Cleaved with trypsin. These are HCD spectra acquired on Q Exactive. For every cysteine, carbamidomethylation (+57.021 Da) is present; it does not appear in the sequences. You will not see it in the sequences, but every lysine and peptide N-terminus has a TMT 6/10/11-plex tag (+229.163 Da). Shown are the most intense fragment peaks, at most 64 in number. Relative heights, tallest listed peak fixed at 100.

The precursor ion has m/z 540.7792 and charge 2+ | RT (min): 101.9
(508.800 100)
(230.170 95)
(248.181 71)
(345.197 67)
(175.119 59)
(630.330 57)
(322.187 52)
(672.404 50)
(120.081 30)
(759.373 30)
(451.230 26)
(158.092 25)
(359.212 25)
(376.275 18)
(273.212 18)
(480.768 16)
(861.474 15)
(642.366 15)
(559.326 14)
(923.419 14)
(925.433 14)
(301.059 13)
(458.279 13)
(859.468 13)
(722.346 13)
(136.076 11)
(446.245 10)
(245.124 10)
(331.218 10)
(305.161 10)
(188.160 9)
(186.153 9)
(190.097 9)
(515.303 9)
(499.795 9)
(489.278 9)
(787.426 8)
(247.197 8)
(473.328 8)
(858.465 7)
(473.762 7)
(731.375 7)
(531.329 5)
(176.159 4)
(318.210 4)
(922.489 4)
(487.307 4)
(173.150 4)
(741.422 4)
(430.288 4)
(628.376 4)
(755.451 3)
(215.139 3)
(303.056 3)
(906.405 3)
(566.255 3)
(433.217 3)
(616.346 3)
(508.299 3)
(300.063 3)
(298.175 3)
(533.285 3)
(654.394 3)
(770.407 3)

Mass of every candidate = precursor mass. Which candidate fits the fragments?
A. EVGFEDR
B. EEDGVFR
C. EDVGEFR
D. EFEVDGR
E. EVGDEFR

It's E: EVGDEFR. b and y ions that find a matching peak: 6 for A, 5 for B, 7 for C, 3 for D and 10 for E.

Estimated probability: 99%
Fragment ions: imm F at 120.081, y1-17 at 158.092, y1 at 175.119, intact tag at 230.170, y2-17 at 305.161, y2 at 322.187, a1 at 331.218, b1 at 359.212, a2 at 430.288, y3-18 at 433.217, y3 at 451.230, b2 at 458.279, a3 at 487.307, b3 at 515.303, y4 at 566.255, b4 at 630.330, y6 at 722.346, a5 at 731.375, b5 at 759.373